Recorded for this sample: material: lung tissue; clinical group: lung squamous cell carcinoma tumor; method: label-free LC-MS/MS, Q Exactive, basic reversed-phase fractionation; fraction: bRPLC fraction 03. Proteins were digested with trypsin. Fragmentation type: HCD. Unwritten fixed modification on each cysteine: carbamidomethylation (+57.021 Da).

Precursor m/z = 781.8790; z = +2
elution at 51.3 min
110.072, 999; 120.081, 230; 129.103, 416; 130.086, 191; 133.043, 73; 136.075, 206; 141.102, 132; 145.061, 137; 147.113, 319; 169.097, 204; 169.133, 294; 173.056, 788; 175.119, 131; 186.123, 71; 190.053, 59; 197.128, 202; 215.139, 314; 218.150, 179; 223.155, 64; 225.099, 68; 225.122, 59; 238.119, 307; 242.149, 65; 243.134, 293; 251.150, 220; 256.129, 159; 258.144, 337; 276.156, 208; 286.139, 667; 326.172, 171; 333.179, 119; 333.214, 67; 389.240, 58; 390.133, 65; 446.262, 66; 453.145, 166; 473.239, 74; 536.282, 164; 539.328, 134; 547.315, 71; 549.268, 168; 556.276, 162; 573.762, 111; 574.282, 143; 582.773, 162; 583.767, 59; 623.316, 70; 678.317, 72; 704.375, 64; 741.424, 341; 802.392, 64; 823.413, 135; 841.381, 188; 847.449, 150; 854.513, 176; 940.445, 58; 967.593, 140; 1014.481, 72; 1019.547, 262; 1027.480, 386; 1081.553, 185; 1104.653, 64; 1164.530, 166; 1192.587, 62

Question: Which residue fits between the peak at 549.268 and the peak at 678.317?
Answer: Measured gap 129.049 versus residue mass 129.043: a match to glutamate (E).

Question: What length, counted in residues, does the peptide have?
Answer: 12 residues.

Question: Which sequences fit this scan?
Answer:
* [Carbamyl]-EILHSVYECIEK [almost certain, 99%]

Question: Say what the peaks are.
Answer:
110.072: imm H
129.103: y(1)-H2O
130.086: y(1)-NH3
133.043: imm C(cam)
136.075: imm Y
145.061: a(1)
147.113: y(1)
173.056: b(1)
215.139: IE-CO internal
223.155: LH-CO internal
225.099: HS internal
225.122: IE-H2O internal
243.134: IE internal
251.150: LH internal
258.144: a(2)
276.156: y(2)
286.139: b(2)
389.240: y(3)
453.145: YEC internal
536.282: b(4)
549.268: y(4)
573.762: y(9)-H2O++
582.773: y(9)++
623.316: b(5)
678.317: y(5)
704.375: b(6)-H2O
841.381: y(6)
940.445: y(7)
1014.481: b(8)
1027.480: y(8)
1164.530: y(9)

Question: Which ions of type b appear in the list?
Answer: b1, b2, b4, b5 and b8.